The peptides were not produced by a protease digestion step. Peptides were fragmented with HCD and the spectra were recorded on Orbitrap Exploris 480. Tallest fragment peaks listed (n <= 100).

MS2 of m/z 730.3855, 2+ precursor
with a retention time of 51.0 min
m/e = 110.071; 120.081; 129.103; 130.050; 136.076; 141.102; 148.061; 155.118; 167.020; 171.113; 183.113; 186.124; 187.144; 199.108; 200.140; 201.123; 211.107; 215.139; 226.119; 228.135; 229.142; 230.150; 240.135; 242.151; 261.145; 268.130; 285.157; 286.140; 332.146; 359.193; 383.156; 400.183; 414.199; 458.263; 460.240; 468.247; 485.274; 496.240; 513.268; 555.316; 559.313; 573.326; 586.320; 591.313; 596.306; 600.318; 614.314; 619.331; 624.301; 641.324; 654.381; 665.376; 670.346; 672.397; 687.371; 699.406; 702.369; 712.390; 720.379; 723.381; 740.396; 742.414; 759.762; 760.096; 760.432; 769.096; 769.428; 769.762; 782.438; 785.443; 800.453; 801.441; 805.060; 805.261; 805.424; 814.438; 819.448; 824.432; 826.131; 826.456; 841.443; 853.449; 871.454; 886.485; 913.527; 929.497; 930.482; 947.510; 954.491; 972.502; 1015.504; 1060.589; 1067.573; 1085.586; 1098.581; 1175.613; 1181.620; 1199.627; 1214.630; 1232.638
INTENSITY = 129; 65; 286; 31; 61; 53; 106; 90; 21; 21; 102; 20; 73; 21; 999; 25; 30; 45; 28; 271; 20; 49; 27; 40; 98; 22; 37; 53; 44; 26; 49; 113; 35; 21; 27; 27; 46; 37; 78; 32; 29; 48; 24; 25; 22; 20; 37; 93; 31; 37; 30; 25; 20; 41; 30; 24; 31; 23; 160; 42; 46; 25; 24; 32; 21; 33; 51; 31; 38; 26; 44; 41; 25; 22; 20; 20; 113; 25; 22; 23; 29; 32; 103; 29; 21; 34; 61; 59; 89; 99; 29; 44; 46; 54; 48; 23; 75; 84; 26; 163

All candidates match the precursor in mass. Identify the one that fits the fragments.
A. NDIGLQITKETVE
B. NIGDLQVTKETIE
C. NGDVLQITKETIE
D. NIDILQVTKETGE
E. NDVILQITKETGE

Pick B, NIGDLQVTKETIE.

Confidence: high
Peak identities: 130.05 y1-H2O | 148.06 y1 | 171.11 IG internal | 183.11 VT-H2O internal | 187.14 TI-CO internal | 200.14 a2 | 201.12 VT internal | 211.11 b2-NH3 | 215.14 TI internal | 228.14 b2 | 230.15 TK internal | 242.15 LQ internal | 261.15 y2 | 268.13 b3-NH3 | 285.16 b3 | 286.14 IGD internal | 359.19 TKE internal | 383.16 b4-NH3 | 400.18 b4 | 414.20 GDLQ internal | 458.26 VTKE internal | 460.24 TKET internal | 485.27 b9^2 | 496.24 b5-NH3 | 513.27 b5 | 591.31 b11-H2O^2 | 600.32 b11^2 | 619.33 y5 | 624.30 b6-NH3 | 641.32 b6 | 702.37 y6-H2O | 720.38 y6 | 740.40 b7 | 801.44 y7-H2O | 819.45 y7 | 841.44 b8 | 929.50 y8-H2O | 930.48 y8-NH3 | 947.51 y8 | 1060.59 y9 | 1098.58 b10 | 1175.61 y10 | 1181.62 b11-H2O | 1199.63 b11 | 1214.63 y11-H2O | 1232.64 y11